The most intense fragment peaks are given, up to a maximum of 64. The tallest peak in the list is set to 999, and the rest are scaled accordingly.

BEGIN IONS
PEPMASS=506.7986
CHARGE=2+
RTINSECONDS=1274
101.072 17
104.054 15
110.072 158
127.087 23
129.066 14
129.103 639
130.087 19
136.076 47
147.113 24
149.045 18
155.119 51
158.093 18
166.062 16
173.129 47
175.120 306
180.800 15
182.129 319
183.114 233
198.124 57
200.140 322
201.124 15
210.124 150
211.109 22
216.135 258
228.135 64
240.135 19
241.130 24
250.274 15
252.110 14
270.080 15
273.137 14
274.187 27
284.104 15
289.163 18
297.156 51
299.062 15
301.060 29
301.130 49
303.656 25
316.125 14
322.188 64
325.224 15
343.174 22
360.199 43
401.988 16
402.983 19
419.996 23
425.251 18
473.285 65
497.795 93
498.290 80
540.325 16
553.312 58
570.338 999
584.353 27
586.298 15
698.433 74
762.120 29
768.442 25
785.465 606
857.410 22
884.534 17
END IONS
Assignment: QVSKPLANR
Est. probability: 99%
Monoisotopic mass: 1011.5825 Da | Error: +0.1 ppm | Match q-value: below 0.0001 | Protein: Optic atrophy 3 protein (OPA3, Q9H6K4) | Position in protein: 18-26 | Taxon: Homo sapiens
Explained peaks: 570.338 y5, 785.465 y7, 200.140 a2, 175.120 y1, 216.135 int. SK, 210.124 b2-18, 497.795 parent-18^2, 498.290 parent-17^2, 698.433 y6, 473.285 y4, 228.135 b2, 553.312 y5-17, 198.124 int. SK-18, 297.156 b3-18, 360.199 y3, 768.442 y7-17, 211.109 b2-17, 343.174 y3-17, 158.093 y1-17, 289.163 y2, 425.251 b4-18, 101.072 a1, 884.534 y8

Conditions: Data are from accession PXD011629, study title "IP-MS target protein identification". Sample conditions: material: SDS-PAGE gel band of immunoprecipitate; treatment: immunoprecipitation with monoclonal antibody; extract: antibody pull-down, in-gel digest. Peptides were generated by digestion with trypsin. Fragmentation by HCD.